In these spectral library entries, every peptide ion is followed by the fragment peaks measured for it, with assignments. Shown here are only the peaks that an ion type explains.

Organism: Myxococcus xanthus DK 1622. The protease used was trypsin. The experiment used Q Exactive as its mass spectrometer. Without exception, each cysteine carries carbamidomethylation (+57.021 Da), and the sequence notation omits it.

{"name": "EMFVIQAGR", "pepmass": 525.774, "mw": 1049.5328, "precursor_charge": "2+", "masses": [84.045, 86.097, 101.071, 102.055, 104.053, 120.081, 158.092, 175.119, 185.165, 213.160, 219.149, 232.141, 233.095, 242.149, 243.080, 247.145, 261.090, 303.178, 390.148, 408.158, 413.222, 414.210, 431.235, 489.217, 544.320, 643.390, 790.456], "heights": [130, 999, 278, 130, 81, 798, 44, 181, 194, 94, 168, 61, 298, 40, 44, 66, 240, 122, 123, 56, 38, 41, 257, 41, 562, 244, 302], "assignment": ["immonium E-H2O", "immonium L/I", "immonium Q", "a1", "immonium M", "immonium F", "y1-NH3", "y1", "internal-VI-CO", "internal-VI", "internal-FV-CO", "y2", "a2", "internal-IQ", "b2-H2O", "internal-FV", "b2", "y3", "b3-H2O", "b3", "y4-H2O", "y4-NH3", "y4", "b4-H2O", "y5", "y6", "y7"]}
Estimated confidence: almost certain

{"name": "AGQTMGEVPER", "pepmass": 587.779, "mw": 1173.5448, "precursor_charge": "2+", "masses": [101.071, 104.053, 112.087, 129.066, 158.092, 175.119, 257.125, 401.215, 500.281, 686.344, 817.384], "heights": [306, 60, 119, 109, 218, 999, 115, 137, 74, 217, 253], "assignment": ["a2", "immonium M", "immonium R-NH3", "b2", "y1-NH3", "y1", "b3", "y3", "y4", "y6", "y7"]}
Estimated confidence: almost certain

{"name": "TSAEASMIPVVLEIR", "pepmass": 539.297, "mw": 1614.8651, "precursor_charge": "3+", "masses": [161.092, 169.134, 175.119, 185.165, 197.128, 201.088, 213.158, 242.114, 288.203, 413.264, 417.246, 530.334, 629.400, 660.268, 728.473, 825.521], "heights": [80, 801, 428, 84, 460, 87, 102, 113, 137, 123, 109, 143, 723, 122, 107, 999], "assignment": ["a2", "internal-PV-CO", "y1", "internal-VL-CO", "internal-PV", "internal-AE", "internal-VL", "b3-H2O", "y2", "y7^2", "y3", "y4", "y5", "b7-H2O", "y6", "y7"]}
Estimated confidence: almost certain

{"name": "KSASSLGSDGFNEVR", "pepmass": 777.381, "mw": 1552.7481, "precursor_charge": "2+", "masses": [120.081, 175.119, 274.187, 721.363, 768.371, 980.447, 1093.537, 1180.557, 1267.588, 1280.587, 1425.659], "heights": [659, 999, 452, 451, 494, 823, 553, 208, 291, 171, 671], "assignment": ["immonium F", "y1", "y2", "y6", "parent-H2O^2", "y9", "y10", "y11", "y12", "b13", "y14"]}
Estimated confidence: almost certain

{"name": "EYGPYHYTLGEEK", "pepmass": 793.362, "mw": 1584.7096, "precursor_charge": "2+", "masses": [110.072, 127.087, 129.102, 130.086, 136.076, 147.113, 155.082, 233.128, 258.145, 261.123, 265.118, 275.103, 276.155, 387.188, 462.219, 488.742, 575.304, 610.279, 618.797, 647.309, 676.350, 719.311, 728.841, 729.300, 747.308, 784.355, 784.858, 839.408, 910.370, 976.475, 993.413, 1139.536, 1181.519, 1236.587, 1292.560, 1293.597, 1310.578], "heights": [400, 165, 755, 563, 535, 790, 342, 453, 967, 207, 976, 378, 844, 162, 623, 306, 230, 223, 344, 925, 510, 202, 257, 308, 248, 943, 999, 932, 202, 663, 187, 188, 160, 207, 173, 413, 242], "assignment": ["immonium H", "internal-GP-CO", "y1-H2O", "y1-NH3", "immonium Y", "y1", "internal-GP", "internal-PY-CO", "y2-H2O", "internal-PY", "a2", "b2-H2O", "y2", "y3-H2O", "y4", "y8^2", "y5", "y10-NH3^2", "y10^2", "y11^2", "y6", "a6", "y12^2", "b6-H2O", "b6", "parent-H2O^2", "parent-H2O^2 iso1", "y7", "b7", "y8", "b8-H2O", "y9", "b10", "y10", "b11-H2O", "y11", "b11"]}
Estimated confidence: almost certain